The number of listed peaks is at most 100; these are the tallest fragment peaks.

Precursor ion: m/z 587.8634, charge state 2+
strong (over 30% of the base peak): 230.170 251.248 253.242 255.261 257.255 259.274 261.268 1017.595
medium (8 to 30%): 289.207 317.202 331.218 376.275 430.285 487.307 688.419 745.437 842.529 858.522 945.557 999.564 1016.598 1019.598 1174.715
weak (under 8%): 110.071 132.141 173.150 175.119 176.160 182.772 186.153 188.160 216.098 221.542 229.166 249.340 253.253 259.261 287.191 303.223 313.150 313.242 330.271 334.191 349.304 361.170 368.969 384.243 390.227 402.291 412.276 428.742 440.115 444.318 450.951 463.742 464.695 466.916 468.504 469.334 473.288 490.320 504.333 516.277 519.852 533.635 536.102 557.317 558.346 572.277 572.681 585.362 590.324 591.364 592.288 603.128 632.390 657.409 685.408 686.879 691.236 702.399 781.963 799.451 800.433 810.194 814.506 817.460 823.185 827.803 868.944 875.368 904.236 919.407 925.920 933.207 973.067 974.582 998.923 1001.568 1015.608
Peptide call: [+229.1629]-SLGPTNK[+229.1629]
Probability: 90%
Alternatives: nothing close
Modified residues: a TMT 6/10/11-plex tag on the N-terminus and a TMT 6/10/11-plex tag on K7
Elemental formula: C46[13C]8H93N11[15N]2O15
Calculated mass: 1173.7123 Da
Bonds covered: 6 of 6
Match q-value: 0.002
From protein: Adducin (MGAL_10B092214, A0A8B6HF54)
Position in protein: 275-281
Species: Mytilus galloprovincialis
Measured neutral mass: 1173.712 Da
Order not shown by the fragments: none
Ions assigned: 376.28 [y1 +K[+229.1629]], 490.32 [y2 +N], 591.36 [y3 +T], 688.42 [y4 +P], 745.44 [y5 +G], 858.52 [y6 +L], 317.20 [b1 +[+229.1629]-S], 430.29 [b2 +L], 487.31 [b3 +G], 685.41 [b5 +PT], 799.45 [b6 +N], 473.29 [y2-NH3], 412.28 [b2-H2O], 289.21 [a1], 402.29 [a2], 657.41 [a5], 1174.72 [precursor], 230.17 [tag ion]

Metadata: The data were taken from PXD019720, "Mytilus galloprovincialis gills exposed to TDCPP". The sample was obtained from Mytilus galloprovincialis. Sample details: run type: fraction series; material: gills; mixed conditions: control, solvent control (acetone) and TDCPP 10 µg/L at 7 and 28 days; extract: high pH reversed-phase peptide fraction; fraction: fraction 6. Protease used: trypsin. These spectra were measured on LTQ Orbitrap Elite.